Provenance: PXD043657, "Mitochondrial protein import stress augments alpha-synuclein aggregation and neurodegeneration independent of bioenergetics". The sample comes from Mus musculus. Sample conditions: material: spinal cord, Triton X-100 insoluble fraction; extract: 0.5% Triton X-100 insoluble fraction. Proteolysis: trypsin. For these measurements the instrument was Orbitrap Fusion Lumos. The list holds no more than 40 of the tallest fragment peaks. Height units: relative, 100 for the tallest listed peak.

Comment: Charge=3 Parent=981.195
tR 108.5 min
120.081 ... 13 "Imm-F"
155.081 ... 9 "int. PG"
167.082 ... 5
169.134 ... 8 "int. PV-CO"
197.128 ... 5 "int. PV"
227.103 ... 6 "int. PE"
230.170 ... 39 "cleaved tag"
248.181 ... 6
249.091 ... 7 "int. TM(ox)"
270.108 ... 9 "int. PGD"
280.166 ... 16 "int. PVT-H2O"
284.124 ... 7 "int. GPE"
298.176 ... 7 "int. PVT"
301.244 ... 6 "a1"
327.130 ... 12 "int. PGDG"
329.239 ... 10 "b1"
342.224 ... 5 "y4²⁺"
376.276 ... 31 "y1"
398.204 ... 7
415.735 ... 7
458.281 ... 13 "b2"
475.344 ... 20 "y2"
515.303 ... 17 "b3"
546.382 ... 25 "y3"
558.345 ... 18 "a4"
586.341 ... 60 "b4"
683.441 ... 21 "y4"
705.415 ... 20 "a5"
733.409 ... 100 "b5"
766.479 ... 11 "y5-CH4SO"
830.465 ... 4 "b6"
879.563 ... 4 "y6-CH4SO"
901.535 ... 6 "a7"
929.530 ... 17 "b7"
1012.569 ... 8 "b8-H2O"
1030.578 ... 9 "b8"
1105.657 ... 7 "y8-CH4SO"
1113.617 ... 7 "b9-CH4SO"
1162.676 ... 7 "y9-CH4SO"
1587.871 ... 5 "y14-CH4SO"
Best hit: (tmt)-VEGAFPVTM(ox)LPGDGVGPELM(ox)HAVK(tmt)
Estimated probability: 98%
Close rivals: -
Mods: a TMT 6/10/11-plex tag on the N-terminus, oxidation on M9, oxidation on M20 and a TMT 6/10/11-plex tag on K24
Share of listed intensity explained: 96%
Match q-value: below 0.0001
Protein's organism: Mus musculus